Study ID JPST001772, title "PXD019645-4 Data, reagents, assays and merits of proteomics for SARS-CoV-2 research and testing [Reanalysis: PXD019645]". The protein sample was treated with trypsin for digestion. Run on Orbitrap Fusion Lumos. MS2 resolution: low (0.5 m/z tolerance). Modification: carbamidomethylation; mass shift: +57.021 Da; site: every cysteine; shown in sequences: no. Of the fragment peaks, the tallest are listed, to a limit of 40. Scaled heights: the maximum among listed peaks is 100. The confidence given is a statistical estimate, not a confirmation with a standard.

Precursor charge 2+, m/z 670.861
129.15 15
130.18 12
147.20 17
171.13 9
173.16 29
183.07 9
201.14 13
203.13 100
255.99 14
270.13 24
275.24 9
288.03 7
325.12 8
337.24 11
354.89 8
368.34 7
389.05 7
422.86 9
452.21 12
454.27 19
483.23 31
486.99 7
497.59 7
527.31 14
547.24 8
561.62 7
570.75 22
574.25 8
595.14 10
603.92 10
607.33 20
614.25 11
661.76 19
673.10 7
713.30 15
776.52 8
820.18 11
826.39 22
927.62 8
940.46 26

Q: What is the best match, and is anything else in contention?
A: LSSLNLDDHAKK
Confidence: 0.99

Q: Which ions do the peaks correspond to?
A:
y1-H2O 129.15
y1 147.20
a2 173.16
b2-H2O 183.07
b2 201.14
b3-H2O 270.13
y2 275.24
b3 288.03
y4 483.23
y9++ 527.31
y10++ 570.75
y11++ 614.25
prec-H2O++ 661.76
y6 713.30
y7 826.39
y8 940.46

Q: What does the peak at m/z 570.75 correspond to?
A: The peak at m/z 570.75 is the ion y10++, which here means the last 10 residues (SLNLDDHAKK), charge 2+.

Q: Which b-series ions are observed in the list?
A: b2 and b3.

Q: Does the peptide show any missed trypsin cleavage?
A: Yes, 1; the enzyme did not cut after K11.